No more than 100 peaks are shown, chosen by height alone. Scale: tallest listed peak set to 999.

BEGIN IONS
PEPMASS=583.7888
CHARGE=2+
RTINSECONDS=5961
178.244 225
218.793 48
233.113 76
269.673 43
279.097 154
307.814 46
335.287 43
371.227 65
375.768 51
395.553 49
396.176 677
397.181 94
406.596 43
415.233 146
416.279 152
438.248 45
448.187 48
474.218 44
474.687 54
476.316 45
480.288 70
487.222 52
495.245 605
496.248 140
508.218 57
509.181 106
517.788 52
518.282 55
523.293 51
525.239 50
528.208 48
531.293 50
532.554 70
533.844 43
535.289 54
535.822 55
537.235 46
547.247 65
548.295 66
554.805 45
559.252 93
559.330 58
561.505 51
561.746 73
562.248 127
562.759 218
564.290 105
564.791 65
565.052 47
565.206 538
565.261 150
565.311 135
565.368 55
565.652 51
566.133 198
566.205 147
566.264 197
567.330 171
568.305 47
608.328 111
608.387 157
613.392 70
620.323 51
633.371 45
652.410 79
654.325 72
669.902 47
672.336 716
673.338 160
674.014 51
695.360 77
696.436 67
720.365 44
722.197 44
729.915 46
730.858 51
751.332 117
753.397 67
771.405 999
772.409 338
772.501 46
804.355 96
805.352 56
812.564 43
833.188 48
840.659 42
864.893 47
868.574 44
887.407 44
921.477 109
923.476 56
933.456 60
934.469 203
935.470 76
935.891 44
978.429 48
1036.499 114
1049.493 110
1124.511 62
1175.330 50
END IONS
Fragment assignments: 233.11 y2 +DV, 396.18 y3 +Y, 495.25 y4 +V, 608.33 y5 +L, 695.36 y6 +S, 559.25 b5, 672.34 b6 +L, 771.41 b7 +V, 934.47 b8 +Y, 1049.49 b9 +D, 654.33 b6-H2O, 753.40 b7-H2O, 397.18 y3 M+1, 496.25 y4 M+1, 673.34 b6 M+1, 772.41 b7 M+1, 935.47 b8 M+1
Matches:
1. GLWDSLVYDV [secure, 99%]
Molecular formula: C55H79N11O17
Theoretical neutral mass: 1165.5655 Da
Intensity explained: 41%
Protein: Pachytene checkpoint protein 2 homolog (TRIP13, Q15645)
Species: Homo sapiens
Neutral mass: 1165.563 Da
Residues whose order the peaks leave open: G1-D4

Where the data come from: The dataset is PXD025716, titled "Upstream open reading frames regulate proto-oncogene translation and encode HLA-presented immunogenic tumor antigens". The sample originates from Homo sapiens. Conditions of this sample: material: CD34-enriched hematopoietic progenitor cells from mobilized blood; clinical group: benign (no hematological malignancy); extract: HLA class I peptides (W6/32 immunoaffinity); method: nano-LC-MS/MS, Orbitrap Fusion Lumos, CID, positive. These are peptides measured without any protease digest. The spectra were recorded with CID fragmentation.